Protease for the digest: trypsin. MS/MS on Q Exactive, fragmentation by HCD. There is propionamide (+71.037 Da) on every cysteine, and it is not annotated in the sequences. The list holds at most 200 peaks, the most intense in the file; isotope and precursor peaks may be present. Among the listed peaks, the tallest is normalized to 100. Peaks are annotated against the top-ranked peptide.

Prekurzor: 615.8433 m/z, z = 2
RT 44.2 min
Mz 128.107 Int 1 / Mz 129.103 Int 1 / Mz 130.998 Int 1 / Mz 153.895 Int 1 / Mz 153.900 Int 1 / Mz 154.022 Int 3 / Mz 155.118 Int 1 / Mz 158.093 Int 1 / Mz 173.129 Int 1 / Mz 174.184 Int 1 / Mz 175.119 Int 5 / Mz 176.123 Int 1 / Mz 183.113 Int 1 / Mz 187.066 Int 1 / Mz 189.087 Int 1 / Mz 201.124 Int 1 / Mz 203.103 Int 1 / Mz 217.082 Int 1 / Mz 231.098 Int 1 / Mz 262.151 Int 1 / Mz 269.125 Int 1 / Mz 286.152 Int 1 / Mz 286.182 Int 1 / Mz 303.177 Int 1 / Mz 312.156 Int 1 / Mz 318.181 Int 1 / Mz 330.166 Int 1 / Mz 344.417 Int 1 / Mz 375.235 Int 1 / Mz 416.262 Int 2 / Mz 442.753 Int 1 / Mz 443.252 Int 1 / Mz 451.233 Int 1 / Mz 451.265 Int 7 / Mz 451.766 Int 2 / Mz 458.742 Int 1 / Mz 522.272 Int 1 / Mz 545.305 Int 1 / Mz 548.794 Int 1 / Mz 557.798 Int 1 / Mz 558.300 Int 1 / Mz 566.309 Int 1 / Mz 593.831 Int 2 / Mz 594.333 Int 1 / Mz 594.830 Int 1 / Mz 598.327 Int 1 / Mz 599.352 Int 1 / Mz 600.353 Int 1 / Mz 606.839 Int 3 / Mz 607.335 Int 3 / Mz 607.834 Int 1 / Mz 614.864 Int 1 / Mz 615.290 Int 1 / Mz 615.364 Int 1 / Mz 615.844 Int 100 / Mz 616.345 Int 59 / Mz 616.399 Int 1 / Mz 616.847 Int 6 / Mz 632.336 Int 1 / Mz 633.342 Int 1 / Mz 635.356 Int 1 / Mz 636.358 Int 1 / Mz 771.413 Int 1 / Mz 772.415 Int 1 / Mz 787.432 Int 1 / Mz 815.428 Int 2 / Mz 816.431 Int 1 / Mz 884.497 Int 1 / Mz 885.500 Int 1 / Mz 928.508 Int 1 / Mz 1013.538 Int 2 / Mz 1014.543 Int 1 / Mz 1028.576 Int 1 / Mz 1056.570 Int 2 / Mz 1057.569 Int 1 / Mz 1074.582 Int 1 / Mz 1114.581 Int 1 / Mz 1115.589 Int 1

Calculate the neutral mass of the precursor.
1229.672 Da [(m/z − 1.00728) × 2].

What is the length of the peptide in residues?
It contains 10 residues.

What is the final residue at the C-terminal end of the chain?
Arginine, R.

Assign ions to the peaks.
[(175.119, "y1+ +R"), (303.177, "y2+ +Q"), (416.262, "y3+ +L"), (545.305, "y4+ +E"), (632.336, "y5+ +S"), (451.265, "y7++ +LR"), (566.309, "y9++ +TE"), (201.124, "b2+ +VT"), (330.166, "b3+ +E"), (599.352, "b5+ +LR"), (815.428, "b7+ +SE"), (928.508, "b8+ +L"), (1056.570, "b9+ +Q"), (158.093, "y1-NH3+"), (286.152, "y2-NH3+"), (771.413, "y6-NH3+"), (884.497, "y7-NH3+"), (442.753, "y7-NH3++"), (1013.538, "y8-NH3+"), (1114.581, "y9-NH3+"), (557.798, "y9-NH3++"), (183.113, "b2-H2O+"), (312.156, "b3-H2O+"), (173.129, "a2+"), (787.432, "a7+"), (1028.576, "a9+"), (606.839, "precursor-H2O++"), (615.844, "precursor++"), (189.087, "int. SE-CO"), (203.103, "int. TE-CO"), (217.082, "int. SE"), (231.098, "int. TE"), (176.123, "y1+ iso1"), (443.252, "y7-NH3++ iso1"), (451.766, "y7++ iso1"), (558.300, "y9-NH3++ iso1"), (600.353, "b5+ iso1"), (607.335, "precursor-H2O++ iso1"), (607.834, "precursor-H2O++ iso2"), (616.345, "precursor++ iso1"), (616.847, "precursor++ iso2"), (633.342, "y5+ iso1"), (772.415, "y6-NH3+ iso1"), (816.431, "b7+ iso1"), (885.500, "y7-NH3+ iso1"), (1014.543, "y8-NH3+ iso1"), (1057.569, "b9+ iso1"), (1115.589, "y9-NH3+ iso1")]

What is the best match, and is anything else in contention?
VTELRSELQR
Match confidence: secure
Alternative assignments: nothing close

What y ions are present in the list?
y1, y2, y3, y4, y5, y7 and y9.

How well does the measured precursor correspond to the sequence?
We calculate m/z 615.8437, so the error is -0.6 ppm.

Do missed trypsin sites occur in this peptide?
1 missed, following R5.

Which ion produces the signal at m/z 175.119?
It is y1+ at m/z 175.119: the last residue (R), charge 1+.